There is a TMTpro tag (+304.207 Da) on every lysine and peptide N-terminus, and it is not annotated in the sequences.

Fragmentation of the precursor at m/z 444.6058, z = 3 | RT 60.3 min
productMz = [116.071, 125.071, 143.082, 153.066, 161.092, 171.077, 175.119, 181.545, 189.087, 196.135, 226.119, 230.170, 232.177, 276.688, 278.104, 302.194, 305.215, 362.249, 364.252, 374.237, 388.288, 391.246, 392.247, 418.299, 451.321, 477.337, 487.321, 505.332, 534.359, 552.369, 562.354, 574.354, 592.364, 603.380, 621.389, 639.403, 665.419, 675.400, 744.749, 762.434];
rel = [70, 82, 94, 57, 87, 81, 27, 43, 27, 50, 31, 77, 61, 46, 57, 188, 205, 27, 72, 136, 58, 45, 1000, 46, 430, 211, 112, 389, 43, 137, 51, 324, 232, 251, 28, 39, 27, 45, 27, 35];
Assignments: 451.321 (y1+ +K) | 552.369 (y2+ +T) | 276.688 (y2++) | 639.403 (y3+ +S) | 392.247 (b1+ +S) | 505.332 (b2+ +I) | 592.364 (b3+ +S) | 534.359 (y2-H2O+) | 621.389 (y3-H2O+) | 487.321 (b2-H2O+) | 574.354 (b3-H2O+) | 675.400 (b4-H2O+) | 762.434 (b5-H2O+) | 364.252 (a1+) | 477.337 (a2+) | 161.092 (internal-ST-CO) | 171.077 (internal-ST-H2O) | 189.087 (internal-ST) | 305.215 (intact tag)
Candidates: {"SISTSTK": "98%"}
Modified residues: only the fixed ones; Protein's organism: Mus musculus; Order not shown by the fragments: none

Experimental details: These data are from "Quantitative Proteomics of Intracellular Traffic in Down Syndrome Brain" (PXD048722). Sample organism: Mus musculus. Conditions of this sample: strain: Ts65Dn x B6C3F1 offspring; material: cerebral cortex synaptic fraction; extract: Triton-insoluble synaptic fraction. The protease here was trypsin. Note that the instrument was Orbitrap Fusion.